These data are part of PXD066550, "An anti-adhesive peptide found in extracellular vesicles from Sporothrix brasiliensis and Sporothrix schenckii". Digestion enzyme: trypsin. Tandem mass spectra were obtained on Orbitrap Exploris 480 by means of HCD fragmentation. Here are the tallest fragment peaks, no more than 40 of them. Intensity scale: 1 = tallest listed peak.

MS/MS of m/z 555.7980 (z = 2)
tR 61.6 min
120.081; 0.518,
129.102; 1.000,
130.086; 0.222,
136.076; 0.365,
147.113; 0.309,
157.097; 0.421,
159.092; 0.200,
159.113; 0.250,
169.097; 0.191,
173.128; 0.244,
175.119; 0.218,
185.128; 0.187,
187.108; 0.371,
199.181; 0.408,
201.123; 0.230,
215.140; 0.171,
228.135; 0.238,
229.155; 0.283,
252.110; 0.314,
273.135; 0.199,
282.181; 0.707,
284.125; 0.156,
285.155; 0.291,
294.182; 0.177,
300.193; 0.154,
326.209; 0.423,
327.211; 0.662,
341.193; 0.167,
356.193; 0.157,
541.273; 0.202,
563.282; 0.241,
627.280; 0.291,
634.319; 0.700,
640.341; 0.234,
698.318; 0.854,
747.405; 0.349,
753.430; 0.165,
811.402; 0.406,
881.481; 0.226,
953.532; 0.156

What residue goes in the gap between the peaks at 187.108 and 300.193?
Gap of 113.085 observed, consistent with residue mass 113.084 for leucine or isoleucine (L/I).

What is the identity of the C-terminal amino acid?
Lysine (K)

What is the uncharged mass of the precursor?
Applying (m/z − 1.00728) × 2 yields 1109.581 Da.

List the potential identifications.
  VSLIAADM(+15.99)FK (0.99)

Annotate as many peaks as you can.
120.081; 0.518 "imm. F",
129.102; 1.000 "y1-18",
130.086; 0.222 "y1-17",
136.076; 0.365 "?",
147.113; 0.309 "y1",
157.097; 0.421 "?",
159.092; 0.200 "?",
159.113; 0.250 "a2",
169.097; 0.191 "b2-18",
173.128; 0.244 "?",
175.119; 0.218 "?",
185.128; 0.187 "?",
187.108; 0.371 "b2",
199.181; 0.408 "?",
201.123; 0.230 "?",
215.140; 0.171 "?",
228.135; 0.238 "?",
229.155; 0.283 "?",
252.110; 0.314 "?",
273.135; 0.199 "?",
282.181; 0.707 "b3-18",
284.125; 0.156 "?",
285.155; 0.291 "?",
294.182; 0.177 "y2",
300.193; 0.154 "b3",
326.209; 0.423 "?",
327.211; 0.662 "?",
341.193; 0.167 "?",
356.193; 0.157 "?",
541.273; 0.202 "?",
563.282; 0.241 "y5-64",
627.280; 0.291 "y5",
634.319; 0.700 "y6-64",
640.341; 0.234 "?",
698.318; 0.854 "y6",
747.405; 0.349 "y7-64",
753.430; 0.165 "?",
811.402; 0.406 "y7",
881.481; 0.226 "?",
953.532; 0.156 "?"

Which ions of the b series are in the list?
b2 and b3.

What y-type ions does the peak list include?
y1, y2, y5, y6 and y7.

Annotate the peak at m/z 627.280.
The signal at m/z 627.280 corresponds to y5, namely the last 5 residues (ADMFK), charge 1+.

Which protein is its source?
Mitochondrial succinate-fumarate transporter (SFC1, A0ABP0B099, Sporothrix eucalyptigena), residues 259 to 268; the same sequence is also encoded elsewhere (other genes: 1).